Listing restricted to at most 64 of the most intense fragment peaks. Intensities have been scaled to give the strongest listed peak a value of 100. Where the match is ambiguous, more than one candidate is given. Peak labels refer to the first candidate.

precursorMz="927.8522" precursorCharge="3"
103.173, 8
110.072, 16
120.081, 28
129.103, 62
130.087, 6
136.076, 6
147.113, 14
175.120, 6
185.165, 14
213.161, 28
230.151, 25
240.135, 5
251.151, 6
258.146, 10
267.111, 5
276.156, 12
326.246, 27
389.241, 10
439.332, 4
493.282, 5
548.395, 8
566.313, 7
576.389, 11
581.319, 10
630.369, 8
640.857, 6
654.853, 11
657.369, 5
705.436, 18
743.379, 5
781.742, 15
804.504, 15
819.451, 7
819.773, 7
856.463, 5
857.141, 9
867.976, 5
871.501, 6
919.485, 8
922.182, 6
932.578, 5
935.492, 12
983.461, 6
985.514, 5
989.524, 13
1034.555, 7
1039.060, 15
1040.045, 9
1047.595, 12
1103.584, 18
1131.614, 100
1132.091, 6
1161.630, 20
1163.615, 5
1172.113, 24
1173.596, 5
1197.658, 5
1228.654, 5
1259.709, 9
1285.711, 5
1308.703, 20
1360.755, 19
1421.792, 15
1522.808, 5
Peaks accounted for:
  147.11 y1+ +K
  276.16 y2+ +E
  389.24 y3+ +I
  935.49 y8+
  1034.56 y9+ +V
  1131.61 y10+ +P
  566.31 y10++
  1259.71 y11+ +K
  1360.76 y12+ +T
  867.98 y15++ +NFI
  989.52 y18++ +GAD
  1039.06 y19++ +V
  1103.58 y20++ +E
  1172.11 y21++ +H
  1228.65 y22++ +L
  213.16 b2+ +LV
  326.25 b3+ +L
  439.33 b4+ +L
  576.39 b5+ +H
  705.44 b6+ +E
  804.50 b7+ +V
  1047.60 b10+ +GAD
  1161.63 b11+ +N
  581.32 b11++
  1308.70 b12+ +F
  654.85 b12++
  1421.79 b13+ +I
  129.10 y1-H2O+
  130.09 y1-NH3+
  258.15 y2-H2O+
  1132.09 b21-NH3++
  185.17 a2+
  548.40 a5+
  922.18 parent-NH3+++
  230.15 internal TK
  251.15 internal LH
  267.11 internal HE
  493.28 internal LLHE
  110.07 imm. H
  120.08 imm. F
Proposed peptide: LVLLHEVGADNFITKPVSMNTLIEK
Estimated probability: 99%
Also possible: none
Matched intensity: 81%
Source protein: TPR domain protein/response regulator receiver domain protein (DVU_2937, Q727B8)
Protein positions: 121-145
Organism: Nitratidesulfovibrio vulgaris
Precursor neutral mass: 2780.535 Da

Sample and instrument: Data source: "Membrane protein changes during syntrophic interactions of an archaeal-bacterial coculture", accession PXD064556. The study covers Nitratidesulfovibrio vulgaris str. Hildenborough and Methanococcus maripaludis S2. Experimental condition: material: whole cells; medium: CCMA medium, anaerobic, 37 °C; time: stationary phase. Enzyme: trypsin. Precursors were fragmented using HCD; instrument: Orbitrap Exploris 480.